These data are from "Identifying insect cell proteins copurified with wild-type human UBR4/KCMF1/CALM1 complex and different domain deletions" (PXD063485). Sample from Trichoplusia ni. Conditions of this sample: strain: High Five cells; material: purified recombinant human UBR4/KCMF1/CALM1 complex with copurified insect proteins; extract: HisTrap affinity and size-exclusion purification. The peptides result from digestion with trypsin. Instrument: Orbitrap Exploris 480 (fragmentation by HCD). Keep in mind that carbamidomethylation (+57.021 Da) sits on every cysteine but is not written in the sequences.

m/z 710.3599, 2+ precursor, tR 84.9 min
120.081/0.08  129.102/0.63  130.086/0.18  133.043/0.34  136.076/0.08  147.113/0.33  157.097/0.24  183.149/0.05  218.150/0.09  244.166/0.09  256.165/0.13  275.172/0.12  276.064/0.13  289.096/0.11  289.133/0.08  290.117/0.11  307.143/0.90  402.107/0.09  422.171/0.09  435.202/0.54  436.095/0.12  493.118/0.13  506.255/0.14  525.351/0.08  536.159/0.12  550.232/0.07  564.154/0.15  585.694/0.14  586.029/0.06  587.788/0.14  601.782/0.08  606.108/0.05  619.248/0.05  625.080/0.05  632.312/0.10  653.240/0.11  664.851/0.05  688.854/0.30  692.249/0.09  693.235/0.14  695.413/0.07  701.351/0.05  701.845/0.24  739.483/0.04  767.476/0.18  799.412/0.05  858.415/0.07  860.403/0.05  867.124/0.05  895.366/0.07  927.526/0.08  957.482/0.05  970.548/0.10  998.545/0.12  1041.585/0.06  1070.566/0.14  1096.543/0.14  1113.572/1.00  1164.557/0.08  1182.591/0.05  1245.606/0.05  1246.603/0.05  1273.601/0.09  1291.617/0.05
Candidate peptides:
#1 (carb)-IVLRLECADCK - probable
Mods: carbamylation on the N-terminus | Formula: C58H102N18O19S2 | Monoisotopic mass: 1418.7010 Da | Precursor error: +3.0 ppm | Bonds covered: 7 of 10 | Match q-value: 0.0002 | Neutral mass: 1418.705 Da | Stretches of unproven order: L3-R4, L5-E6, C7-A8
Labelled peaks: 147.113 (y1), 307.143 (y2), 422.171 (y3), 653.240 (y5), 895.366 (y7), 1164.557 (y9), 632.312 (y10(2+)), 157.097 (b1), 256.165 (b2), 525.351 (b4), 767.476 (b6), 998.545 (b8), 1113.572 (b9), 1273.601 (b10), 130.086 (y1-17), 289.133 (y2-18), 290.117 (y2-17), 1245.606 (y10-18), 1096.543 (b9-17), 129.102 (a1), 739.483 (a6), 970.548 (a8), 701.351 (prec-18(2+)), 701.845 (prec-17(2+)), 276.064 (int DC), 133.043 (C(cam) immonium), 1246.603 (y10-18+i)